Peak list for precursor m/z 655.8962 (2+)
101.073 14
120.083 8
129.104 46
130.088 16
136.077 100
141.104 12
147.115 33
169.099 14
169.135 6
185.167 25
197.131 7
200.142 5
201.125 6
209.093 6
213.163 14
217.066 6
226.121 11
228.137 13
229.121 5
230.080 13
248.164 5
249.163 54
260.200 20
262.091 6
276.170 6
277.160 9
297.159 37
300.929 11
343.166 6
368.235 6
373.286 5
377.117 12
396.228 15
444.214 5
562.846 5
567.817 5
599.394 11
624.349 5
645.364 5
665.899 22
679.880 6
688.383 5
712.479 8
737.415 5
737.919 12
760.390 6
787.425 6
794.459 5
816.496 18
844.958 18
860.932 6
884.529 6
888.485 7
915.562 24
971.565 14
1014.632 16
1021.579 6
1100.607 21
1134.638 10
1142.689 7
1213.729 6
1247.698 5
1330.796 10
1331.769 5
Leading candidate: PAQVVTNLDLIK, 99%
Modifications: none | Calculated monoisotopic mass: 1309.7606 Da | Mass error: +13.2 ppm | Share of listed intensity explained: 36% | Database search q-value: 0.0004 | Order not shown by the fragments: T6-D9
Fragment annotation: y1 = 147.115, y2 = 260.200, y3 = 373.286, y7 = 816.496, y8 = 915.562, y9 = 1014.632, y10 = 1142.689, y11 = 1213.729, b2 = 169.099, b3 = 297.159, b4 = 396.228, y1-H2O = 129.104, y1-NH3 = 130.088, y10-H2O++ = 562.846, a2 = 141.104, a4 = 368.235, internal NLD = 343.166, internal TNLD = 444.214, immonium Q = 101.073

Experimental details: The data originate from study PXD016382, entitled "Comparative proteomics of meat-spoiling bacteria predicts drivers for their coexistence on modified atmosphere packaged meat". The sample: material: bacterial cells; medium: meat simulation medium; time: exponential growth phase. enzyme=trypsin. Precursors were fragmented using HCD; instrument: Q Exactive HF-X.